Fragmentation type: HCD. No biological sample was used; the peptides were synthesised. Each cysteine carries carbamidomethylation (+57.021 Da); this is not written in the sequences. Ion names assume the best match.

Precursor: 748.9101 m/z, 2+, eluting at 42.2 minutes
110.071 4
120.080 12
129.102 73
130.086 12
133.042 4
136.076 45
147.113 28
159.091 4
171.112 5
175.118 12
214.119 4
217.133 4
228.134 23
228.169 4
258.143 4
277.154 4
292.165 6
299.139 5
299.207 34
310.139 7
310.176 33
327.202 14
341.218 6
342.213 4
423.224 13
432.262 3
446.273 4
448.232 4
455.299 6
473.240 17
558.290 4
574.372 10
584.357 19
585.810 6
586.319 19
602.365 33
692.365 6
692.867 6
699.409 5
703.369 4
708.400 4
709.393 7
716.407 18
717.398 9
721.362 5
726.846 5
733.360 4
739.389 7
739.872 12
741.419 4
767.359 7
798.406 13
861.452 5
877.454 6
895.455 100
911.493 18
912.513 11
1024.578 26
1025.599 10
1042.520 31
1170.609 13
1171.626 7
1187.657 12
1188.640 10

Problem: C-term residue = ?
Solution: Lysine, K.

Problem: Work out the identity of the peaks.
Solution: 147.113 (y1), 310.176 (y2), 473.240 (y3), 586.319 (y4), 798.406 (y6), 895.455 (y7), 448.232 (y7(2+)), 1042.520 (y8), 1170.609 (y9), 585.810 (y9(2+)), 692.365 (y12(2+)), 171.112 (b2), 228.134 (b3), 327.202 (b4), 455.299 (b5), 602.365 (b6), 699.409 (b7), 911.493 (b9), 1024.578 (b10), 1187.657 (b11), 129.102 (y1-18), 130.086 (y1-17), 292.165 (y2-18), 877.454 (y7-18), 584.357 (b6-18), 299.207 (a4), 574.372 (a6), 214.119 (internal GGV), 228.169 (internal VK), 277.154 (internal IY), 310.139 (internal PPD), 342.213 (internal GGVK), 423.224 (internal PPDI), 432.262 (internal GVKF), 120.080 (imm F), 136.076 (imm Y), 692.867 (y12(2+) isotope)

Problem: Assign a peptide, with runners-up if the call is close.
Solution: LGGVKFPPDIYYK
Posterior probability: 99%